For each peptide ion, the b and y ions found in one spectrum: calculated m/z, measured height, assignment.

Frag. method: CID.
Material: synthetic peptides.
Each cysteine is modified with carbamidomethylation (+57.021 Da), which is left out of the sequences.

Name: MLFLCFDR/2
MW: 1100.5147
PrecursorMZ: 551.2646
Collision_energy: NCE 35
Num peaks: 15
175.119 3 y1
245.132 23 b2
290.146 3 y2
392.200 24 b3
429.202 28 y6 2+
437.214 10 y3
485.744 6 y7 2+
505.284 13 b4
597.245 41 y4
665.315 5 b5
710.329 38 y5
812.383 2 b6
857.397 100 y6
927.410 4 b7
970.482 6 y7

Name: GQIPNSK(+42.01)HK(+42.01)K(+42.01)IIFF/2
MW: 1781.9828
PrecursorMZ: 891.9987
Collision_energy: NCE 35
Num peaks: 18
313.155 3 y2
426.239 2 y3
539.323 1 y4
622.841 7 b10 2+
679.383 45 b11 2+
709.428 1 y5
735.925 100 b12 2+
742.917 26 y11 2+
767.405 1 b7
799.459 7 y12 2+
809.459 80 b13 2+
863.488 5 y13 2+
1074.569 1 b9
1244.675 7 b10
1273.730 1 y9
1357.759 16 b11
1470.843 3 b12
1484.826 4 y11

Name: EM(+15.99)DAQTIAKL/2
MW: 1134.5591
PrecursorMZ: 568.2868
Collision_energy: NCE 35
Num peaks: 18
260.197 69 y2
277.085 4 b2
331.234 85 y3
372.734 4 y7 2+
392.112 4 b3
444.318 50 y4
463.149 4 b4
502.740 31 b9 2+
503.766 15 y9 2+
545.366 100 y5
591.208 6 b5
673.424 33 y6
744.461 10 y7
805.340 17 b7
859.488 65 y8
876.377 56 b8
1004.472 10 b9
1006.524 35 y9

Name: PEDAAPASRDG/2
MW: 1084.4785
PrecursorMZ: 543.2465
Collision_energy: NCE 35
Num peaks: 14
227.103 11 b2
342.130 25 b3
347.167 1 y3
413.167 11 b4
434.199 3 y4
448.217 6 b9 2+
484.204 39 b5
505.237 13 y5
581.257 1 b6
602.289 100 y6
673.326 19 y7
744.363 10 y8
859.390 30 y9
988.433 4 y10

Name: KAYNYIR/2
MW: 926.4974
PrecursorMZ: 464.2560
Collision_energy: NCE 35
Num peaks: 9
175.119 6 y1
200.139 4 b2
288.203 3 y2
363.203 3 b3
451.266 7 y3
565.309 14 y4
728.373 61 y5
753.393 7 b6
799.410 100 y6

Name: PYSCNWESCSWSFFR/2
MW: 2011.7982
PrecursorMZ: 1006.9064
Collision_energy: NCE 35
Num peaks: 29
322.187 6 y2
348.155 6 b3
469.256 14 y3
508.186 4 b4
538.735 4 y8 2+
556.288 41 y4
622.229 8 b5
696.296 2 y10 2+
742.367 29 y5
808.308 12 b6
829.399 47 y6
833.332 4 y12 2+
876.848 8 y13 2+
937.351 24 b7
958.380 10 y14 2+
989.430 80 y7
1024.383 4 b8
1076.462 100 y8
1184.414 4 b9
1205.504 69 y9
1271.446 4 b10
1391.584 37 y10
1457.525 10 b11
1505.627 20 y11
1544.557 4 b12
1665.657 12 y12
1691.625 4 b13
1752.689 29 y13
1838.694 4 b14

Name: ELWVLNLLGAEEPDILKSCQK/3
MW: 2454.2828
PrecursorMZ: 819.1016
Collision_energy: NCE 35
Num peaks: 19
429.213 4 b3
528.282 4 b4
544.792 5 y9 2+
609.313 3 y10 2+
641.366 4 b5
673.835 9 y11 2+
709.353 13 y12 2+
737.864 92 y13 2+
755.409 1 b6
794.406 43 y14 2+
850.948 23 y15 2+
868.493 4 b7
907.969 67 y16 2+
964.512 100 y17 2+
981.577 5 b8
1014.046 42 y18 2+
1038.598 1 b9
1107.085 39 y19 2+
1109.635 2 b10

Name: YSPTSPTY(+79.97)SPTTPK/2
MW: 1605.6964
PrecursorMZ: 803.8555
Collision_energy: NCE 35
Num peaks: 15
244.166 1 y2
449.203 1 b4
536.235 6 b5
543.314 2 y5
579.758 2 y10 2+
630.346 3 y6
678.808 100 y12 2+
722.324 3 y13 2+
873.375 1 y7
974.423 1 y8
977.365 1 b8
1071.476 41 y9
1158.508 9 y10
1259.556 1 y11
1363.545 2 b12